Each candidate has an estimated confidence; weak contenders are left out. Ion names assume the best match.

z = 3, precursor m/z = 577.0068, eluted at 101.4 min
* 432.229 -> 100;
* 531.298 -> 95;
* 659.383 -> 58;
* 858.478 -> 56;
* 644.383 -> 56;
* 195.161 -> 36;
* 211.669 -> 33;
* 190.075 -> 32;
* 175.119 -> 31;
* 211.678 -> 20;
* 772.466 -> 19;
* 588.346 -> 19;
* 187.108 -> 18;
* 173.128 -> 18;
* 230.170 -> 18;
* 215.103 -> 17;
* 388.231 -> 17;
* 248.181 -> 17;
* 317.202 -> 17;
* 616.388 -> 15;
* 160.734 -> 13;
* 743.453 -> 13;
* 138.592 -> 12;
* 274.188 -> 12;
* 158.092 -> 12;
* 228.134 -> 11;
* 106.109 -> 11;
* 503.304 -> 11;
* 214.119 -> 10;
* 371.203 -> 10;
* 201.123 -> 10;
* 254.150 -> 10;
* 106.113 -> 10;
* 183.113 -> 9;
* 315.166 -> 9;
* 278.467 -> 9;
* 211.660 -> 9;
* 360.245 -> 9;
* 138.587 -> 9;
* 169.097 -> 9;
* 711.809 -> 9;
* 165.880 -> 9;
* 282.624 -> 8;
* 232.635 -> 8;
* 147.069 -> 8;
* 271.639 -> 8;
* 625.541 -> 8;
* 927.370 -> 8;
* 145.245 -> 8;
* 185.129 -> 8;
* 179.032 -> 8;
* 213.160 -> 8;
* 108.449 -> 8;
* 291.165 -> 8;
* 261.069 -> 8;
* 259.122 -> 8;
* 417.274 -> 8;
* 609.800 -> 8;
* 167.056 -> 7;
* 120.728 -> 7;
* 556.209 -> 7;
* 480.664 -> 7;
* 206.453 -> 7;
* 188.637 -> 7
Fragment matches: 175.119 y1 +R, 274.188 y2 +V, 388.231 y3 +N, 588.346 y5 +SL, 659.383 y6 +A, 772.466 y7 +I, 317.202 b1 +(+229.16)-S, 432.229 b2 +D, 531.298 b3 +V, 644.383 b4 +I, 743.453 b5 +V, 858.478 b6 +D, 158.092 y1-NH3, 371.203 y3-NH3, 503.304 a3, 616.388 a4, 173.128 internal SL-CO, 183.113 internal SL-H2O, 185.129 internal IA, 187.108 internal DV-CO, 201.123 internal SL, 213.160 internal VI, 214.119 internal NV, 215.103 internal DV, 228.134 internal LN, 315.166 internal SLN, 230.170 cleaved tag
Best hit: (+229.16)-SDVIVDVIASLNVR
Estimated probability: 99%
Modifications: a TMT 6/10/11-plex tag on the N-terminus | Formula: C73[13C]4H134N19[15N]O24 | Calculated monoisotopic mass: 1727.9984 Da | Bonds covered: 12 of 13 | From protein: Nuclear pore membrane glycoprotein 210 (Gp210, A1Z6H7) | Species: Drosophila melanogaster | Neutral mass: 1727.999 Da

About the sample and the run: The sample was prepared from Drosophila melanogaster. Digestion protease: trypsin. Fragmentation mode: HCD.